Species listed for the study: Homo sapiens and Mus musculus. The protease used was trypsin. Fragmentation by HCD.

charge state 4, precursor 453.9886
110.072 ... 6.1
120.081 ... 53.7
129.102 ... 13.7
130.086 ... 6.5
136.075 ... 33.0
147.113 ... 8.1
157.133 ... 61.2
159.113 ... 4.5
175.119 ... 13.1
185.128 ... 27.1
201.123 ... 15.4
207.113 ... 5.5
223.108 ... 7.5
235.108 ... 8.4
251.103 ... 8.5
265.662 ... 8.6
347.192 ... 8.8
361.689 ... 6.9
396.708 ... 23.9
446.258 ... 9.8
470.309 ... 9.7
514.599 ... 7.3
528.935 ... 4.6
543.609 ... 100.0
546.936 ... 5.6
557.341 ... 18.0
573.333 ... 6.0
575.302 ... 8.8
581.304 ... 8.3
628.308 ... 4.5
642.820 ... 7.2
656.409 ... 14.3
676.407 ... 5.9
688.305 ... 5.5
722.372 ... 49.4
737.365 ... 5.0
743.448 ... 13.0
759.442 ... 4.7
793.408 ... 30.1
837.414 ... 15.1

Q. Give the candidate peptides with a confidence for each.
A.
- AISTRYTLDFDRAQR	firm

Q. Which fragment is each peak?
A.
120.081 imm(F)
136.075 imm(Y)
157.133 a2
175.119 y1
185.128 b2
201.123 internal IS
265.662 y4^2
396.708 y6^2
514.599 y12^3
543.609 y13^3
581.304 y14^3
628.308 y5-17
642.820 y10^2

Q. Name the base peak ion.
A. That peak, m/z 543.609, is y13^3: the last 13 residues (STRYTLDFDRAQR), charge 3+.

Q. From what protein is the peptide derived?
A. Aggrecan core protein (ACAN, P16112, Homo sapiens), residues 159 to 173 (shared; other genes: 1).

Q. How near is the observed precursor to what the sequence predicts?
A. Theoretical m/z 453.9892; mass error -1.4 ppm.